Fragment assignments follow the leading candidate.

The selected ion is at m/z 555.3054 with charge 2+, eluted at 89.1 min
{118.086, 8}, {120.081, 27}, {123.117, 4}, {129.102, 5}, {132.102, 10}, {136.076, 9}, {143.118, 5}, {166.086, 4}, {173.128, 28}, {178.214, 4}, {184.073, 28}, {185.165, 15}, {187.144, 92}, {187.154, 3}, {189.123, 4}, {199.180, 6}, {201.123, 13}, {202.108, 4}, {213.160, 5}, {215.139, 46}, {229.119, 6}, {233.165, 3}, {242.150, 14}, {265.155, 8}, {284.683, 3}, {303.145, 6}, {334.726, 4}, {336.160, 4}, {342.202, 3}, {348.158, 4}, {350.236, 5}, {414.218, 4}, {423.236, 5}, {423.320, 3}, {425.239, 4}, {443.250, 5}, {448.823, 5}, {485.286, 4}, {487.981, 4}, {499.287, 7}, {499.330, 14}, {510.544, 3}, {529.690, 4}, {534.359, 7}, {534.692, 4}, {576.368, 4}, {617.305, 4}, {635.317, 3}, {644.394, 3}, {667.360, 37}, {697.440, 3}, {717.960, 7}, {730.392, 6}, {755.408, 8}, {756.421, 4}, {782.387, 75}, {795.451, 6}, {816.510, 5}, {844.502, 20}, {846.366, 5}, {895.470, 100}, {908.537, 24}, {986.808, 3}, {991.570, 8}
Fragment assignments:
166.09  y1+ +F
423.24  y3+ +TR
667.36  y5+ +IM
782.39  y6+ +D
895.47  y7+ +I
215.14  b2+ +TL
443.25  b4+ +ID
425.24  b4-H2O+
187.14  a2+
201.12  internal ID-CO
229.12  internal ID
342.20  internal LID
120.08  imm F
Call: TLIDIMTRF - 99%
Formula: C50H84N12O14S | Monoisotopic mass: 1108.5951 Da | Error: +1.1 ppm | Bonds covered: 5 of 8 | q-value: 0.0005 | Measured neutral mass: 1108.596 Da

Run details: The sample was prepared from Homo sapiens. The sample: extract: HLA-I bound peptides (immunoprecipitation). No protease digestion was performed before the peptides were measured. MS/MS on Orbitrap Fusion Lumos, fragmentation by HCD.